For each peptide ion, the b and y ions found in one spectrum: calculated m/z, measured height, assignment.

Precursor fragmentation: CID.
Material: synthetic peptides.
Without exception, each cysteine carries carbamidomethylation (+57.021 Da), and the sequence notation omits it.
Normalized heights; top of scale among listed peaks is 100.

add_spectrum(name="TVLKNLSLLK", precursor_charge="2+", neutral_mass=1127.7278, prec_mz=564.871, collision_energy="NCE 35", peakList=[
    (201.1234, 16, "b2"),
    (260.1969, 8, "y2"),
    (314.2074, 5, "b3"),
    (373.2809, 4, "y3"),
    (408.2711, 10, "y7^2"),
    (442.3024, 2, "b4"),
    (460.3130, 11, "y4"),
    (464.8131, 100, "y8^2"),
    (514.3474, 12, "y9^2"),
    (556.3453, 22, "b5"),
    (573.3970, 7, "y5"),
    (669.4294, 13, "b6"),
    (687.4399, 63, "y6"),
    (756.4614, 4, "b7"),
    (815.5349, 41, "y7"),
    (869.5455, 13, "b8"),
    (928.6190, 57, "y8"),
    (982.6295, 12, "b9")
])

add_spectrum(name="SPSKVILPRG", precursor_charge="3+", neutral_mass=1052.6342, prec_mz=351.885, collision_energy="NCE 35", peakList=[
    (306.6894, 27, "b6^2"),
    (329.1932, 100, "y3"),
    (363.2314, 18, "b7^2"),
    (435.2820, 36, "y8^2"),
    (442.2773, 36, "y4"),
    (483.8084, 18, "y9^2"),
    (499.2875, 9, "b5"),
    (612.3715, 18, "b6")
])

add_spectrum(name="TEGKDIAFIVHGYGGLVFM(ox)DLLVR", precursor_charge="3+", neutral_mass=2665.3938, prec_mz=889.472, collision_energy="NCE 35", peakList=[
    (274.1874, 3, "y2"),
    (288.1190, 1, "b3"),
    (358.1847, 2, "b7^2"),
    (387.2714, 5, "y3"),
    (416.2140, 5, "b4"),
    (431.7189, 2, "b8^2"),
    (455.2468, 6, "y7^2"),
    (488.2609, 6, "b9^2"),
    (500.3555, 23, "y4"),
    (504.7810, 2, "y8^2"),
    (531.2409, 14, "b5"),
    (561.3230, 2, "y9^2"),
    (589.8337, 5, "y10^2"),
    (606.3246, 28, "b11^2"),
    (615.3824, 15, "y5"),
    (618.3445, 5, "y11^2"),
    (634.8353, 26, "b12^2"),
    (644.3250, 24, "b6"),
    (699.8762, 7, "y12^2"),
    (715.3621, 24, "b7"),
    (716.3670, 43, "b13^2"),
    (728.3868, 16, "y13^2"),
    (744.8777, 9, "b14^2"),
    (762.4178, 16, "y6"),
    (773.3884, 21, "b15^2"),
    (796.9163, 100, "y14^2"),
    (829.9305, 30, "b16^2"),
    (846.4505, 53, "y15^2"),
    (862.4305, 55, "b8"),
    (879.4647, 37, "b17^2"),
    (902.9926, 8, "y16^2"),
    (909.4863, 54, "y7"),
    (952.9989, 7, "b18^2"),
    (975.5146, 26, "b9"),
    (976.5268, 47, "y17^2"),
    (1008.5547, 47, "y8"),
    (1012.0453, 54, "y18^2"),
    (1026.5166, 7, "b19^2"),
    (1068.5874, 37, "y19^2"),
    (1074.5830, 57, "b10"),
    (1084.0300, 15, "b20^2"),
    (1121.6387, 15, "y9"),
    (1126.1008, 87, "y20^2"),
    (1140.5721, 13, "b21^2"),
    (1178.6602, 22, "y10"),
    (1190.1483, 8, "y21^2"),
    (1197.1141, 11, "b22^2"),
    (1211.6418, 10, "b11"),
    (1218.6591, 61, "y22^2"),
    (1235.6816, 46, "y11"),
    (1246.6483, 21, "b23^2"),
    (1268.6633, 6, "b12"),
    (1283.1803, 3, "y23^2"),
    (1398.7450, 15, "y12"),
    (1431.7267, 1, "b13"),
    (1455.7665, 44, "y13"),
    (1592.8253, 8, "y14"),
    (1691.8938, 1, "y15")
])

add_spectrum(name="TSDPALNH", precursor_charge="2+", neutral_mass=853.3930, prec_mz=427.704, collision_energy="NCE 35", peakList=[
    (156.0768, 1, "y1"),
    (189.0870, 33, "b2"),
    (270.1197, 3, "y2"),
    (276.1505, 5, "y5^2"),
    (304.1139, 42, "b3"),
    (333.6639, 33, "y6^2"),
    (377.1799, 19, "y7^2"),
    (383.2037, 6, "y3"),
    (401.1667, 3, "b4"),
    (454.2408, 4, "y4"),
    (472.2038, 3, "b5"),
    (551.2936, 100, "y5"),
    (585.2878, 3, "b6"),
    (666.3206, 83, "y6"),
    (699.3308, 2, "b7"),
    (753.3526, 3, "y7")
])

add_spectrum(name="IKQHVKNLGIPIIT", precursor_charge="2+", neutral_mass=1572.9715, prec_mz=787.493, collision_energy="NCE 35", peakList=[
    (370.2449, 1, "b3"),
    (443.2864, 21, "y4"),
    (507.3038, 1, "b4"),
    (566.3535, 3, "b10^2"),
    (606.3722, 6, "b5"),
    (614.8799, 5, "b11^2"),
    (666.9036, 3, "y12^2"),
    (671.4219, 27, "b12^2"),
    (726.4760, 1, "y7"),
    (727.9639, 100, "b13^2"),
    (730.9510, 2, "y13^2"),
    (734.4672, 3, "b6"),
    (961.5942, 6, "b8"),
    (968.6139, 5, "y9"),
    (1018.6156, 2, "b9"),
    (1067.6823, 2, "y10"),
    (1131.6997, 68, "b10"),
    (1204.7412, 2, "y11"),
    (1332.7998, 2, "y12")
])

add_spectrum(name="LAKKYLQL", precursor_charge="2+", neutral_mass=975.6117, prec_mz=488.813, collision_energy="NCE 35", peakList=[
    (185.1284, 13, "b2"),
    (260.1605, 9, "y2"),
    (313.2234, 3, "b3"),
    (332.7050, 2, "y5^2"),
    (359.2365, 5, "b6^2"),
    (373.2445, 9, "y3"),
    (396.7525, 44, "y6^2"),
    (423.2658, 33, "b7^2"),
    (432.2711, 100, "y7^2"),
    (441.3184, 4, "b4"),
    (536.3079, 2, "y4"),
    (604.3817, 9, "b5"),
    (664.4028, 21, "y5"),
    (717.4658, 22, "b6"),
    (792.4978, 30, "y6"),
    (845.5244, 7, "b7"),
    (863.5349, 10, "y7")
])

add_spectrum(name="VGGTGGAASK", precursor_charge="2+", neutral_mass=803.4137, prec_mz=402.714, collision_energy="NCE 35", peakList=[
    (147.1128, 4, "y1"),
    (157.0972, 31, "b2"),
    (214.1186, 9, "b3"),
    (217.1239, 3, "y5^2"),
    (234.1448, 9, "y2"),
    (245.6346, 1, "y6^2"),
    (296.1585, 2, "y7^2"),
    (305.1819, 6, "y3"),
    (315.1663, 32, "b4"),
    (324.6692, 11, "y8^2"),
    (353.1799, 3, "y9^2"),
    (372.1878, 6, "b5"),
    (376.2191, 4, "y4"),
    (433.2405, 16, "y5"),
    (490.2620, 67, "y6"),
    (500.2463, 2, "b7"),
    (571.2834, 3, "b8"),
    (591.3097, 18, "y7"),
    (648.3311, 100, "y8"),
    (658.3155, 3, "b9"),
    (705.3526, 93, "y9")
])

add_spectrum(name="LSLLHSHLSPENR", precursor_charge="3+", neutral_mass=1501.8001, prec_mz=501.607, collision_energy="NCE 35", peakList=[
    (175.1190, 3, "y1"),
    (201.1234, 10, "b2"),
    (258.1323, 16, "y4^2"),
    (289.1619, 15, "y2"),
    (301.6483, 4, "y5^2"),
    (314.2074, 7, "b3"),
    (358.1903, 3, "y6^2"),
    (394.7243, 14, "b7^2"),
    (418.2045, 3, "y3"),
    (427.2915, 12, "b4"),
    (451.2664, 42, "b8^2"),
    (470.2358, 20, "y8^2"),
    (494.7823, 27, "b9^2"),
    (515.2573, 55, "y4"),
    (538.7653, 29, "y9^2"),
    (543.3087, 1, "b10^2"),
    (564.3504, 7, "b5"),
    (595.3073, 52, "y10^2"),
    (602.2892, 42, "y5"),
    (607.8300, 8, "b11^2"),
    (651.8493, 100, "y11^2"),
    (664.8515, 2, "b12^2"),
    (695.3653, 48, "y12^2"),
    (715.3734, 11, "y6"),
    (788.4413, 14, "b7"),
    (852.4323, 4, "y7"),
    (901.5254, 2, "b8"),
    (939.4643, 3, "y8"),
    (988.5574, 3, "b9")
])

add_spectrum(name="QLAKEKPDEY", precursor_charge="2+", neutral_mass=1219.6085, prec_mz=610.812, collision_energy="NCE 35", peakList=[
    (182.0812, 9, "y1"),
    (242.1499, 18, "b2"),
    (285.6659, 2, "b5^2"),
    (311.1237, 16, "y2"),
    (313.1870, 18, "b3"),
    (390.6742, 7, "y6^2"),
    (398.2398, 4, "b7^2"),
    (426.1507, 4, "y3"),
    (441.2820, 9, "b4"),
    (454.7216, 18, "y7^2"),
    (455.7533, 25, "b8^2"),
    (490.2402, 20, "y8^2"),
    (520.2745, 96, "b9^2"),
    (523.2035, 100, "y4"),
    (546.7822, 38, "y9^2"),
    (570.3246, 38, "b5"),
    (651.2985, 46, "y5"),
    (698.4196, 12, "b6"),
    (780.3410, 39, "y6"),
    (795.4723, 5, "b7"),
    (908.4360, 29, "y7"),
    (910.4993, 23, "b8"),
    (979.4731, 57, "y8"),
    (1092.5571, 4, "y9")
])

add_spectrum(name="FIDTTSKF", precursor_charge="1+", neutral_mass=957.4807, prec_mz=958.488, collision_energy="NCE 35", peakList=[
    (294.1812, 4, "y2"),
    (376.1867, 5, "b3"),
    (381.2133, 19, "y3"),
    (477.2344, 20, "b4"),
    (482.2609, 14, "y4"),
    (578.2820, 30, "b5"),
    (583.3086, 45, "y5"),
    (665.3141, 39, "b6"),
    (698.3356, 27, "y6"),
    (793.4091, 100, "b7"),
    (811.4196, 26, "y7")
])

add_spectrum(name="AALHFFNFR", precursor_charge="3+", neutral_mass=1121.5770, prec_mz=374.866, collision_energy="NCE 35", peakList=[
    (143.0815, 17, "b2"),
    (175.1190, 2, "y1"),
    (322.1874, 4, "y2"),
    (344.1843, 4, "b6^2"),
    (365.6872, 10, "y5^2"),
    (393.2245, 3, "b4"),
    (401.2057, 1, "b7^2"),
    (434.2166, 4, "y6^2"),
    (436.2303, 8, "y3"),
    (490.7587, 100, "y7^2"),
    (526.2772, 51, "y8^2"),
    (583.2987, 2, "y4"),
    (730.3671, 5, "y5")
])